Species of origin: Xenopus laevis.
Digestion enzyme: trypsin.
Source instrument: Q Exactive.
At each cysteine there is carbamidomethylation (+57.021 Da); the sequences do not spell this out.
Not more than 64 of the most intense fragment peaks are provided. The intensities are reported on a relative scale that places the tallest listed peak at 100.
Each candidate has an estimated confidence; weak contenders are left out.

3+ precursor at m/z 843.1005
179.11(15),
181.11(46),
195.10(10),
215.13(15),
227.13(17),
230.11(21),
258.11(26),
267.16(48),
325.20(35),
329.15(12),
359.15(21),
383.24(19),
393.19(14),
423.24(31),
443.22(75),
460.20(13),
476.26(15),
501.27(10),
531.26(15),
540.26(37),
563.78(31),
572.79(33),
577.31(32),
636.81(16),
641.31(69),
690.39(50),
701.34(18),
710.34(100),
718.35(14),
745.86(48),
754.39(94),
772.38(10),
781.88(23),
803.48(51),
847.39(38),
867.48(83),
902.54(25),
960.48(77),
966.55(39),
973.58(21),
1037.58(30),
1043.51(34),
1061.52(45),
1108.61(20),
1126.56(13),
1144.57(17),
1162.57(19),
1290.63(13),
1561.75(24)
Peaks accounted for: TQ internal (230.11), QE internal (258.11), QEA internal (329.15), TQE internal (359.15), y3 (393.19), TTQE internal (460.20), y4-CH4SO (476.26), y4 (540.26), b10-H2O++ (572.79), y5-CH4SO (577.31), b11-H2O++ (636.81), y5 (641.31), y6-CH4SO (690.39), b12++ (710.34), b6 (718.35), b13++ (745.86), y6 (754.39), b14-H2O++ (772.38), y7-CH4SO (803.48), b7 (847.39), y7 (867.48), y8-CH4SO (902.54), b8 (960.48), y8 (966.55), y9-CH4SO (973.58), y9 (1037.58), b9-H2O (1043.51), b9 (1061.52), y10 (1108.61), b10-H2O (1144.57), b10 (1162.57), b11 (1290.63), b14 (1561.75)
Match: (-17.03)-QLIHNEELTTQEAAVLITFAM(+15.99)R
Confidence: very strong, 99%
Chemical formula: C111H179N29O36S | Calculated monoisotopic mass: 2526.2788 Da | Error: +0.3 ppm | Cleavages seen: 14 of 21 | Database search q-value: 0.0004 | Precursor neutral mass: 2526.280 Da